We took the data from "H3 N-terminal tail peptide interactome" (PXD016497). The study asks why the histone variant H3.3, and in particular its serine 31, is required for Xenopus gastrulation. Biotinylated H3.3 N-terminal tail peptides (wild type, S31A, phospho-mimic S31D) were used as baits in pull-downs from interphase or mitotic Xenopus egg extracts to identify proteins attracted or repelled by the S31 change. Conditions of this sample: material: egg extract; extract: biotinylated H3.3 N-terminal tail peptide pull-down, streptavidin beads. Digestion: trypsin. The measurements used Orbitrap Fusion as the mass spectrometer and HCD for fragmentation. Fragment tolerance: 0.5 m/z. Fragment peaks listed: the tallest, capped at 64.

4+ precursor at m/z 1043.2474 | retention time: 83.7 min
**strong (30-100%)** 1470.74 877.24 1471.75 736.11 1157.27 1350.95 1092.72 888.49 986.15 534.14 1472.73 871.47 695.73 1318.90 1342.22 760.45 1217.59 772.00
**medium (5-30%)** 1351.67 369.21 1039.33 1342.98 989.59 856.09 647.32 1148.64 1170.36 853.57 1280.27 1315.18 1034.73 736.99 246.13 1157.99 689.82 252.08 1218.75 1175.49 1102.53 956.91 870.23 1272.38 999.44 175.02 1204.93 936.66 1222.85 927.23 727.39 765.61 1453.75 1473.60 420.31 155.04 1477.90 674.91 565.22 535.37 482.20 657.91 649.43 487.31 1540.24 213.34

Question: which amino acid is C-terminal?
Arginine, written R.

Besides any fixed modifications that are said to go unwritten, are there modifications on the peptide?
Yes, it is modified: oxidation on M6.

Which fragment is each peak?
y1	175.02
y3	420.31
y4	534.14
y5	647.32
y6	760.45
y7	888.49
y8	989.59
y9	1102.53
y10	1217.59
y13	1470.74
y13(2+)	736.11
b2	252.08
b16(2+)	936.66
b17(2+)	986.15
b18(3+)	695.73
b19(2+)	1092.72
b20(2+)	1157.27
b20(3+)	772.00
b21(2+)	1222.85
b22(3+)	853.57
b23(2+)	1315.18
b23(3+)	877.24
b24(2+)	1350.95
b32(3+)	1175.49
y13-NH3	1453.75
a4	482.20
y10 isotope	1218.75
y13 isotope	1471.75

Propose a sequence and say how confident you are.
NHEEEM[+15.9949]KDLRNVSTGDVNVEMNAAPGVDLTQLLNNMR, 0.95

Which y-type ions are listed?
y1, y3, y4, y5, y6, y7, y8, y9, y10 and y13.

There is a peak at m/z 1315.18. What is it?
m/z 1315.18 corresponds to b23(2+), i.e. the first 23 residues (NHEEEMKDLRNVSTGDVNVEMNA), charge 2+.

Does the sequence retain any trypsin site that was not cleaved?
2 left uncut: after K7 and R10.

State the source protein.
Keratin, type I cytoskeletal 10 (KRT10, P13645, Homo sapiens), residues 286 to 322.